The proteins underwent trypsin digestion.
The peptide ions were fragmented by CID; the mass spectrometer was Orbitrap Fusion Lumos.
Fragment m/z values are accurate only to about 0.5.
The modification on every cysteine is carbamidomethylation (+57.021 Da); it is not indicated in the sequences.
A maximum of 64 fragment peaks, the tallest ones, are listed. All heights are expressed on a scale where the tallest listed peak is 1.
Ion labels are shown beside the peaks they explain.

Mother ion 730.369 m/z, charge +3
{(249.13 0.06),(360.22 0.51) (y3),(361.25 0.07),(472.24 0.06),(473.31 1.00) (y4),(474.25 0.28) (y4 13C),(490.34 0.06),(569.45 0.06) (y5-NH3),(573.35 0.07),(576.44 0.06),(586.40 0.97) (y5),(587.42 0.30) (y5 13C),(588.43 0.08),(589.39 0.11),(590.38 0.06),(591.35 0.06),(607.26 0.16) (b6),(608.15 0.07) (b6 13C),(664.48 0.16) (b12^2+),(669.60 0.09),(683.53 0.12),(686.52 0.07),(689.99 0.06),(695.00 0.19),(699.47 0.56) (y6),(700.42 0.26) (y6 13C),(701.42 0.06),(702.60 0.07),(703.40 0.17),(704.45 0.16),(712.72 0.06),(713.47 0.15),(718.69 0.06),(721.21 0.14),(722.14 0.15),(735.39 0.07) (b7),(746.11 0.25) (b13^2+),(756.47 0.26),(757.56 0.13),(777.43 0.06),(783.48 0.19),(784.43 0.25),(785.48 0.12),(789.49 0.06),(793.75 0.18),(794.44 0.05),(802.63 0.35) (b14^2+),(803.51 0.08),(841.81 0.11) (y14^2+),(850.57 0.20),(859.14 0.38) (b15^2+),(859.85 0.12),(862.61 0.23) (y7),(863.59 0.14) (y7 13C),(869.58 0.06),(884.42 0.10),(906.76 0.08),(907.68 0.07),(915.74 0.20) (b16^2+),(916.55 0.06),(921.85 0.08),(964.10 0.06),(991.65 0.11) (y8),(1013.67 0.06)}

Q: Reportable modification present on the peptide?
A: No reportable modification.

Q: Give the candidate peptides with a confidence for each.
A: {"YGGTEVKYDGQEYLLLNAR": "very strong"}

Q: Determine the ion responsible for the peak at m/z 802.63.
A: At m/z 802.63 the ion is b14^2+, which denotes the first 14 residues (YGGTEVKYDGQEYL), charge 2+.

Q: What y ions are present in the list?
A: y3, y4, y5, y6, y7, y8 and y14.